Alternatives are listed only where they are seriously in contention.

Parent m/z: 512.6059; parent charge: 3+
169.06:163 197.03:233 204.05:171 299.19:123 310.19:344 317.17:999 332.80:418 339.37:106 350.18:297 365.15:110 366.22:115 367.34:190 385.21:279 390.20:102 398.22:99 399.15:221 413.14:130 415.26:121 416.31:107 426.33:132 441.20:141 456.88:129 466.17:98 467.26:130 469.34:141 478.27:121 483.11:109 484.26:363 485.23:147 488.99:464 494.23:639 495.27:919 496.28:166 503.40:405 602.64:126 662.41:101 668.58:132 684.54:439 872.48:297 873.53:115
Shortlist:
* APFQTVLDWKPPH, very strong, 99%
Modified residues: none | Precursor mass error: +1.7 ppm | Matched intensity: 28% | Bond coverage: 7 of 12 | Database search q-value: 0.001 | Species: Myxococcus xanthus | Measured neutral mass: 1534.796 Da | Order not fixed by the main ion series: F3-Q4, T5-L7, P11-H13
Annotation:
- y3, 350.18
- y4, 478.27
- y5 2+, 332.80
- y6 2+, 390.20
- y9 3+, 365.15
- y11 2+, 684.54
- y11 3+, 456.88
- y12 3+, 488.99
- b2, 169.06
- b8, 872.48
- b8 isotope, 873.53

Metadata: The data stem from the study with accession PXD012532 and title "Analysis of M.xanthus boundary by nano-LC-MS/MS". Sample from Myxococcus xanthus DK 1622. Proteomics of Myxococcus xanthus colony boundaries formed between wild-type DK1622 and the incompatible immunity mutant ΔMXAN_0049 on agar plates. Cells from the boundary zone are compared with cells from non-boundary interaction zones (DK1622 against DK1622 and ΔMXAN_0049 against ΔMXAN_0049), with three biological replicates each. Conditions of this sample: strain: DK1622; material: colony cells from interaction zone; medium: CTT agar (1.5%); pairing: wild type with wild type (non-boundary); genotype: wild type. Protease for the digest: trypsin. Fragmentation by CID; spectra measured on LTQ Orbitrap Velos. Low-resolution MS/MS; allow 0.5 m/z on fragment masses.